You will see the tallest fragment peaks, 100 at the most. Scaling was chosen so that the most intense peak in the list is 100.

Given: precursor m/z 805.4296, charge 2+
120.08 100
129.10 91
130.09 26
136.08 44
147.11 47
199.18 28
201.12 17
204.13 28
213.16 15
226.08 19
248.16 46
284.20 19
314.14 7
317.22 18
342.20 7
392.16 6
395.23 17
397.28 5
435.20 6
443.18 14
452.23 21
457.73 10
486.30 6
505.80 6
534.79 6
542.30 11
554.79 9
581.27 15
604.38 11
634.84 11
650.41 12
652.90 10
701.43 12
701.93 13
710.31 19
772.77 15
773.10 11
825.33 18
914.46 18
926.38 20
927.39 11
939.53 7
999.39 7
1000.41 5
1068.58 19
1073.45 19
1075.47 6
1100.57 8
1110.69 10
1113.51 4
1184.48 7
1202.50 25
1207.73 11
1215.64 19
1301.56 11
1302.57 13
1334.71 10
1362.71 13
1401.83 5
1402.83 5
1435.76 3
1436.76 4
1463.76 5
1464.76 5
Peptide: ILDAQRLEEFFTK (98%)
Calculated mass: 1608.8512 Da | Precursor error: -4.0 ppm | Intensity explained: 45% | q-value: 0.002 | Organism: Mus musculus | Stretches of unproven order: I1-D3, A4-E8
What each peak is: 120.08 = Imm-F | 129.10 = y1-H2O | 130.09 = y1-NH3 | 147.11 = y1 | 199.18 = a2 | 248.16 = y2 | 342.20 = b3 | 395.23 = y3 | 534.79 = b9++ | 542.30 = y4 | 634.84 = y10++ | 939.53 = b8 | 1068.58 = b9 | 1215.64 = b10 | 1334.71 = a11 | 1362.71 = b11 | 1435.76 = a12 | 1436.76 = a12 isotope | 1463.76 = b12 | 1464.76 = b12 isotope
Probably co-isolated: ENPSEEAQNLVEFTDEEGYGR/3 at m/z 805.02, with 452.23 = y4 | 581.27 = y5 | 710.31 = y6 | 1073.45 = y9 | 1202.50 = y10 | 1301.56 = y11

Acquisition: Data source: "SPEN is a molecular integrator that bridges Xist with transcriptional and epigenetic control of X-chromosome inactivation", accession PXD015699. Source species: Mus musculus. The study asks how the Xist-binding protein SPEN mediates gene silencing during X-chromosome loss of activity in mouse embryos and embryonic stem cells. Proteomics after GFP-trap pull-down from nuclear extracts was used to identify protein partners of SPEN's SPOC domain. The sample: material: nuclear extract; extract: GFP-trap immunoprecipitate. Enzyme used for proteolysis: trypsin. Measured on Q Exactive HF-X (HCD).